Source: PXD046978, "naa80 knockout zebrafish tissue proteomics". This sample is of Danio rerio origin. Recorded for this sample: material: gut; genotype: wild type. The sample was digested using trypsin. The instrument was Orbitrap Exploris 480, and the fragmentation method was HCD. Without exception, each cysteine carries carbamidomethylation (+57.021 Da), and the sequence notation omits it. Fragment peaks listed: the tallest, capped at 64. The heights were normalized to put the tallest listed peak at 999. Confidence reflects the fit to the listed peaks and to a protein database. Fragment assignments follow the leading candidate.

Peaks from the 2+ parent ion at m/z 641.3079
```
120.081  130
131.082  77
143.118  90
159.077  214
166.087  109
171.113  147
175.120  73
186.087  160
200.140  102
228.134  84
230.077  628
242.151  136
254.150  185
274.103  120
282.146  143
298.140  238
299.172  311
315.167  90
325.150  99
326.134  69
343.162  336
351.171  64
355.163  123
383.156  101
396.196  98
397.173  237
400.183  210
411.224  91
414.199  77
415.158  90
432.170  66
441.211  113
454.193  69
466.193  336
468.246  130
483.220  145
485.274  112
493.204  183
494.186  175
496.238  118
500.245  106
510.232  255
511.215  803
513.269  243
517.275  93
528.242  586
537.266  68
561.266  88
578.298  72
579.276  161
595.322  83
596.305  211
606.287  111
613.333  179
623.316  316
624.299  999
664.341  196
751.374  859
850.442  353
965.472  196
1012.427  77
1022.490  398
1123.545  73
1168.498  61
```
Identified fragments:
120.081 → Imm-F
131.082 → a2
159.077 → b2
175.120 → y1
274.103 → TGD internal
325.150 → ENV-18 internal
343.162 → ENV internal
432.170 → b5
500.245 → y4-17
517.275 → y4
664.341 → y5
751.374 → y6
850.442 → y7
965.472 → y8
1022.490 → y9
1123.545 → y10
Assignment: TGTGDVSFENVR
Probability: 99%
Alternative assignments: none
Formula: C53H84N16O21 | Calculated monoisotopic mass: 1280.5997 Da | Share of listed intensity explained: 27% | Species: Danio rerio